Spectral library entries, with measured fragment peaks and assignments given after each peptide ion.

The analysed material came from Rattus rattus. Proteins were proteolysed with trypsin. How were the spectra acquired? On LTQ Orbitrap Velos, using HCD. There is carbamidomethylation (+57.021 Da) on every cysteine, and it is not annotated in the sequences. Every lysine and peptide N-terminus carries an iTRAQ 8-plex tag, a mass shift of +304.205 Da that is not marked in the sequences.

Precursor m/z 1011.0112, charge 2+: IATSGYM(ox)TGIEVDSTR
101.088 : 3
110.071 : 8
112.087 : 8 Imm-R-17
130.098 : 4
136.076 : 43 Imm-Y
139.087 : 8
141.094 : 16
143.081 : 5
143.101 : 15
143.118 : 12
144.077 : 4
145.102 : 13
147.109 : 11
149.117 : 4
155.082 : 4
157.097 : 5
158.092 : 25 y1-17
159.104 : 6
161.092 : 6
161.111 : 7
163.111 : 8
165.117 : 4
171.077 : 7
171.113 : 8
173.092 : 3
175.119 : 51 y1
183.113 : 7
185.092 : 6
189.086 : 7
193.097 : 6
201.124 : 4
201.184 : 21
203.184 : 11
205.190 : 6
211.107 : 5
219.194 : 4
221.092 : 4
224.103 : 11
228.098 : 6
241.130 : 4
242.114 : 7
243.134 : 4
259.140 : 15 y2-17
276.167 : 9 y2
300.154 : 4 GIE internal
304.226 : 14
305.208 : 9 tag ion
319.171 : 4
326.135 : 4
328.161 : 5
330.174 : 3
345.189 : 4 y3-18
346.170 : 5 y3-17
363.199 : 52 y3
390.298 : 11 a1
418.294 : 33 b1
429.089 : 16
445.120 : 100
461.200 : 4 y4-17
478.227 : 4 y4
489.332 : 9 b2
577.294 : 7 y5
631.304 : 4
876.442 : 16 y8
Confidence: very high